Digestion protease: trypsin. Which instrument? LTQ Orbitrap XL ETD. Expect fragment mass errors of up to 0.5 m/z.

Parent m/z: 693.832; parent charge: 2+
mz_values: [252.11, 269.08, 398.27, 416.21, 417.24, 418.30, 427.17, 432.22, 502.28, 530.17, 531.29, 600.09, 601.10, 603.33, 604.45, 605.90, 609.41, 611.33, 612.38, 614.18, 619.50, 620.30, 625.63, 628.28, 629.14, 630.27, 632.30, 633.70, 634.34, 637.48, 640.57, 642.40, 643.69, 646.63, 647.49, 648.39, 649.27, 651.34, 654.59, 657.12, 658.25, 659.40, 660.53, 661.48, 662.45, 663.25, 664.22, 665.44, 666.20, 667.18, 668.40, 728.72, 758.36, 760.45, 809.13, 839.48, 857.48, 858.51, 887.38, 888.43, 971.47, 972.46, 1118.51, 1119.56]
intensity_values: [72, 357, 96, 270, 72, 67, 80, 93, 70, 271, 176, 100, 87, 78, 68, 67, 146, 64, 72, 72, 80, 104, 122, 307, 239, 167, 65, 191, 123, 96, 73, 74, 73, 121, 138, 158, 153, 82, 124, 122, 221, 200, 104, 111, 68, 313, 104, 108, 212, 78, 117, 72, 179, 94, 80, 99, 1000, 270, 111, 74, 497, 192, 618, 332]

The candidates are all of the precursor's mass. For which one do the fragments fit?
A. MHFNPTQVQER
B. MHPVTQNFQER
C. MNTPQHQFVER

A = MHFNPTQVQER.

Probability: 99%
Assignments: 857.48 y7 | 1118.51 y9 | 971.47 y8 | 269.08 b2 | 1119.56 y9 13C | 628.28 y10^2 | 530.17 b4 | 416.21 b3 | 858.51 y7 13C | 972.46 y8 13C | 531.29 y4 | 760.45 y6 | 432.22 y3 | 642.40 y5-NH3 | 417.24 b3 13C | 252.11 b2-NH3 | 502.28 a4